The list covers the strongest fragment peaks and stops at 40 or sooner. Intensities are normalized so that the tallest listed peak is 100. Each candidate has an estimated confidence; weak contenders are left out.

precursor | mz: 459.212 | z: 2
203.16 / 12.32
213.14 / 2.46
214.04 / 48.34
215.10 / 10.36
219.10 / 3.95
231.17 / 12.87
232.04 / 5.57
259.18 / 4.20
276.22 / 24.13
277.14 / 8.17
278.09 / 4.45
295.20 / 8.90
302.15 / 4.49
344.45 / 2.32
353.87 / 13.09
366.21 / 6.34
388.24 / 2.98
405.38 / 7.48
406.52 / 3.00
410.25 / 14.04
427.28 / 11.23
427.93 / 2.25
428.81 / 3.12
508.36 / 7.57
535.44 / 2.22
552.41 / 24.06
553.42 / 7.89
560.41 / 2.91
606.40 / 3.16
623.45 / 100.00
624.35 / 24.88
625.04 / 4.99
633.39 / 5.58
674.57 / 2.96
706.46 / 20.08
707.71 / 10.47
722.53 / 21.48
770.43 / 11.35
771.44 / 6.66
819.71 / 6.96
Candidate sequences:
* FM[+15.9949]AFETR, probability 99%
Modified residues: oxidation on M2
Molecular formula: C41H60N10O12S
Explained intensity: 43%
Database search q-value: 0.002
Stretches of unproven order: T6-R7
Peaks accounted for: y(2) = 276.22 | y(3) = 405.38 | y(4) = 552.41 | y(5) = 623.45 | y(6) = 770.43 | b(2) = 295.20 | b(3) = 366.21 | y(2)-NH3 = 259.18 | y(3)-NH3 = 388.24 | y(5)-NH3 = 606.40 | y(4) M+1 = 553.42 | y(6) M+1 = 771.44

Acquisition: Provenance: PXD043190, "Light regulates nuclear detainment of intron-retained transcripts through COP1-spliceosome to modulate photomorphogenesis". Material from Arabidopsis thaliana was analysed. Recorded for this sample: genotype: DCS4 overexpression (Flag tag); treatment: immunoprecipitation bait DCS4 (Flag tag). Enzymatic digestion was performed using trypsin. The spectra come from Orbitrap Fusion, and fragmentation was by HCD. Low-resolution MS/MS; allow 0.5 m/z on fragment masses.